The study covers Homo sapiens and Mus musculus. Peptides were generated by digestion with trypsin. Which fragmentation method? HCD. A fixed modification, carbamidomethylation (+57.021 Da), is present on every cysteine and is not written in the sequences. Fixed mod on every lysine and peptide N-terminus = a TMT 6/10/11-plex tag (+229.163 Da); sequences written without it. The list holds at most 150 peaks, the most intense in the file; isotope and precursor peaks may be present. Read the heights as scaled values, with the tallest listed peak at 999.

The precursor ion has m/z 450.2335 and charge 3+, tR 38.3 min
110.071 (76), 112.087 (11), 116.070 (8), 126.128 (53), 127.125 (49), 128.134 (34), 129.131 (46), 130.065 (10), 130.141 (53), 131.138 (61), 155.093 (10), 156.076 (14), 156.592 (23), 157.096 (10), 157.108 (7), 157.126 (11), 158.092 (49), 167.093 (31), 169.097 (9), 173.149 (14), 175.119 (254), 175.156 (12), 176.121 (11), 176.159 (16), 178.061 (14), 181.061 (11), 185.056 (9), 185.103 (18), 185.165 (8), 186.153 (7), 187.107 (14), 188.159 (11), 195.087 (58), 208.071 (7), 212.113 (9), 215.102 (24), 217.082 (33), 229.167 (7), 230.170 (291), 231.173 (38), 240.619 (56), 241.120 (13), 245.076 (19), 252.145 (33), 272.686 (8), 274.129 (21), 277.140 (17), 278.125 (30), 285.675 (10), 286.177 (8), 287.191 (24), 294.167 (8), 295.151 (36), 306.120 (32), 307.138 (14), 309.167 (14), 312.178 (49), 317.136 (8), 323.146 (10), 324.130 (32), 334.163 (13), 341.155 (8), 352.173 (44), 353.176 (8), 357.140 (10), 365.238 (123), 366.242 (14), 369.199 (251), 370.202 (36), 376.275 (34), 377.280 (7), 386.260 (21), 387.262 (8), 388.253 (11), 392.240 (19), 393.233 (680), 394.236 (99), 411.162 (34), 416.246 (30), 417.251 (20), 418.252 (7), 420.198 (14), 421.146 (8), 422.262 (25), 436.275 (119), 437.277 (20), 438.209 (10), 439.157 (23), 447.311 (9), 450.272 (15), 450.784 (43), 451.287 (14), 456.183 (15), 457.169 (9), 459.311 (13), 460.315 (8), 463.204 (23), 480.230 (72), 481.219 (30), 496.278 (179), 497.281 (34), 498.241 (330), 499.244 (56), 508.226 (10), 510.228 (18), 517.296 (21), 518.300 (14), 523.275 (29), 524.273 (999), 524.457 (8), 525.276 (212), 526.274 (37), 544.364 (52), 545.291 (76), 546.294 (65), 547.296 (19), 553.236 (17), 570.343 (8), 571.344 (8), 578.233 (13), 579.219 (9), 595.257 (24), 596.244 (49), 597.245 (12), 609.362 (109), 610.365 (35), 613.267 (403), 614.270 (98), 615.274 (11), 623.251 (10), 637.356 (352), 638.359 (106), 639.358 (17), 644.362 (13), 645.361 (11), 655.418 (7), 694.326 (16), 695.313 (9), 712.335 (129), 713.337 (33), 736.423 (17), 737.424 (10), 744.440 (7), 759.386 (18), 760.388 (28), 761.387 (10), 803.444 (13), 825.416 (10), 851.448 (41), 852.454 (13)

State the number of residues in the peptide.
The peptide has 9 residues.

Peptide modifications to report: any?
No reportable modification.

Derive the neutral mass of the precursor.
The expression (m/z − 1.00728) × 3 evaluates to 1347.679 Da.

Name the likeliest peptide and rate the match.
YMIVDEGHR
Assignment confidence: almost certain, 99%

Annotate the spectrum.
m/z 110.071: imm H
m/z 112.087: imm R-NH3
m/z 126.128: reporter ion
m/z 127.125: reporter ion
m/z 128.134: reporter ion
m/z 129.131: reporter ion
m/z 130.141: reporter ion
m/z 131.138: reporter ion
m/z 156.592: y2++
m/z 157.096: y2++ isotope
m/z 157.108: y1-H2O+
m/z 158.092: y1-NH3+
m/z 167.093: int. GH-CO
m/z 175.119: y1+
m/z 176.121: y1+ isotope
m/z 185.103: y3++
m/z 187.107: int. VD-CO
m/z 195.087: int. GH
m/z 215.102: int. VD
m/z 217.082: int. DE-CO
m/z 230.170: whole tag
m/z 231.173: whole tag isotope
m/z 240.619: y4-H2O++
m/z 241.120: y4-H2O++ isotope
m/z 245.076: int. DE
m/z 294.167: y2-H2O+
m/z 295.151: y2-NH3+
m/z 306.120: int. EGH-H2O
m/z 307.138: y5++
m/z 312.178: y2+
m/z 324.130: int. EGH
m/z 352.173: y3-NH3+
m/z 353.176: y3-NH3+ isotope
m/z 365.238: a1+
m/z 366.242: a1+ isotope
m/z 369.199: y3+
m/z 370.202: y3+ isotope
m/z 393.233: b1+
m/z 394.236: b1+ isotope
m/z 439.157: int. DEGH
m/z 480.230: y4-H2O+
m/z 481.219: y4-NH3+
m/z 496.278: a2+
m/z 497.281: a2+ isotope
m/z 498.241: y4+
m/z 499.244: y4+ isotope
m/z 524.273: b2+
m/z 525.276: b2+ isotope
m/z 526.274: b2+ 2nd isotope
m/z 595.257: y5-H2O+
m/z 596.244: y5-NH3+
m/z 597.245: y5-NH3+ isotope
m/z 609.362: a3+
m/z 610.365: a3+ isotope
m/z 613.267: y5+
m/z 614.270: y5+ isotope
m/z 615.274: y5+ 2nd isotope
m/z 637.356: b3+
m/z 638.359: b3+ isotope
m/z 639.358: b3+ 2nd isotope
m/z 694.326: y6-H2O+
m/z 695.313: y6-NH3+
m/z 712.335: y6+
m/z 713.337: y6+ isotope
m/z 736.423: b4+
m/z 737.424: b4+ isotope
m/z 825.416: y7+
m/z 851.448: b5+
m/z 852.454: b5+ isotope